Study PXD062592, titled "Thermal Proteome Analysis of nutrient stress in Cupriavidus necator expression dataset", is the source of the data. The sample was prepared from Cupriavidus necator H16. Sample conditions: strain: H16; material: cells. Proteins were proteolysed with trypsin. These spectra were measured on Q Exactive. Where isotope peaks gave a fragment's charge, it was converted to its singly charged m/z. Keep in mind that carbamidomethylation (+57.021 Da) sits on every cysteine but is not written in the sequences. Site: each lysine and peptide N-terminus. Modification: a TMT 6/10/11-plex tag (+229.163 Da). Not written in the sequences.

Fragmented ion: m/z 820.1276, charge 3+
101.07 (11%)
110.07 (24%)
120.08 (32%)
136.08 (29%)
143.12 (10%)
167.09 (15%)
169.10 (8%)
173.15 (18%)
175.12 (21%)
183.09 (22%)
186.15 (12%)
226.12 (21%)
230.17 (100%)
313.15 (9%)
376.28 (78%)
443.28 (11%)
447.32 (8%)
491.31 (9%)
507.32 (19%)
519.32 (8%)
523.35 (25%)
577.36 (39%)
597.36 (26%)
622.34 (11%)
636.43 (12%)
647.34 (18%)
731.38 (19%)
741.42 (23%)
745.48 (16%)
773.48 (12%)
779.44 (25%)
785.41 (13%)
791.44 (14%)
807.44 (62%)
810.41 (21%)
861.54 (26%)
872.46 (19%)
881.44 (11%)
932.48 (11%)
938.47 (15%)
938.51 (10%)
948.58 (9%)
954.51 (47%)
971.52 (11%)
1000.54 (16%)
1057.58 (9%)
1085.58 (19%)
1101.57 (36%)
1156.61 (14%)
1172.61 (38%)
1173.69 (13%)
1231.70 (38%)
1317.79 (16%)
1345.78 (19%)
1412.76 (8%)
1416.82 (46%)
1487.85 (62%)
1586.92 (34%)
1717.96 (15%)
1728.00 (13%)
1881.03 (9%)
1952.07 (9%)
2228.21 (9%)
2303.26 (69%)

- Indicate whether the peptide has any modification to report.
  No modifications to list.

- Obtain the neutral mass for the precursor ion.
  M = (m/z − 1.00728) × 3 = 2457.361 Da.

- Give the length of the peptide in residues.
  It has 17 residues.

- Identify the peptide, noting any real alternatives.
    GTIDDKGSIAAVMYAMK, 0.99

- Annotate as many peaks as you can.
  y(1) 376.28 | y(2) 507.32 | y(4) 741.42 | y(5) 872.46 | y(6) 971.52 | y(12) 1728.00 | b(5) 731.38 | b(9) 1345.78 | b(10) 1416.82 | b(11) 1487.85 | b(12) 1586.92 | b(13) 1717.96 | b(14) 1881.03 | b(15) 1952.07 | y(6)-NH3 954.51 | a(9) 1317.79 | immonium Y 136.08 | intact tag 230.17

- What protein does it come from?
  Dipeptidase (E6A55_24745, A0AAE5ZIC0), residues 207 to 223 (shared; other genes: 1).